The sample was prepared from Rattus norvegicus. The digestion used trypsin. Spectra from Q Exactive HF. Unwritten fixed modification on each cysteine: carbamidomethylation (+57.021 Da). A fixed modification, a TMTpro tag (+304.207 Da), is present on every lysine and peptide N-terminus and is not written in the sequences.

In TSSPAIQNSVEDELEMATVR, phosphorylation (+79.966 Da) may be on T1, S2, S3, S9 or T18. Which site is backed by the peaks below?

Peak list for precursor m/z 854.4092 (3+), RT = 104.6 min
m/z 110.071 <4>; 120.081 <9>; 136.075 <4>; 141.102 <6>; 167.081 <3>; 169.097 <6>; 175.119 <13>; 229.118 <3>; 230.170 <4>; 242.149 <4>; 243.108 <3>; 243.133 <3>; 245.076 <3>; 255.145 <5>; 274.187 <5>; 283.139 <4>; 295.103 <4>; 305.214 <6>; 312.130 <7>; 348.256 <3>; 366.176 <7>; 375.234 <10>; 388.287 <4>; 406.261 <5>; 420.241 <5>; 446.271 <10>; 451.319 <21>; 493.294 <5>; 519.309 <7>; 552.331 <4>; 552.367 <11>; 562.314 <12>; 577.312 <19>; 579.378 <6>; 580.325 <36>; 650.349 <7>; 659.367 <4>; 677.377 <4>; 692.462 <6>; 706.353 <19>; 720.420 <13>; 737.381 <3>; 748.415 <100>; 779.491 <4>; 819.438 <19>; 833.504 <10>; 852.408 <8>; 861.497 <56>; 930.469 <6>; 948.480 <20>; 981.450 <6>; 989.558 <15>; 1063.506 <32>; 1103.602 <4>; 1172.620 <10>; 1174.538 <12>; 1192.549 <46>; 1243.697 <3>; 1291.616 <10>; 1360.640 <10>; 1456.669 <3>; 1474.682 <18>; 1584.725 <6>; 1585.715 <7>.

The site is S9, that is, TSSPAIQNS(ph)VEDELEMATVR. The evidence from b3 at 580.325, b5 at 748.415 and b6 at 861.497 fits S9 and not S3. A modification at S9 accounts for b3 at 580.325, b5 at 748.415 and b6 at 861.497, whereas one at S2 does not. For b3 at 580.325, b5 at 748.415 and b6 at 861.497, S9 gives a match and placement on T1 gives none.

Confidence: 90%
Next best: TSSPAIQS(ph)NVEDELEMATVR (5%)
Fragment matches (top candidate):
y1	175.119
y2	274.187
y3	375.234
y4	446.271
y5	577.312
y6	706.353
y7	819.438
y8	948.480
y9	1063.506
y10	1192.549
y11	1291.616
b1	406.261
b2	493.294
b3	580.325
b4	677.377
b5	748.415
b6	861.497
b7	989.558
b8	1103.602
y8-H2O	930.469
y10-H2O	1174.538
y12-H3PO4	1360.640
y13-H3PO4	1474.682
b3-H2O	562.314
b4-H2O	659.367
b9-H3PO4	1172.620
a3	552.331
a5	720.420
a6	833.504
int. PA-CO	141.102
int. PA	169.097
int. VE	229.118
int. IQ	242.149
int. QN	243.108
int. EL	243.133
int. ED	245.076
intact tag	305.214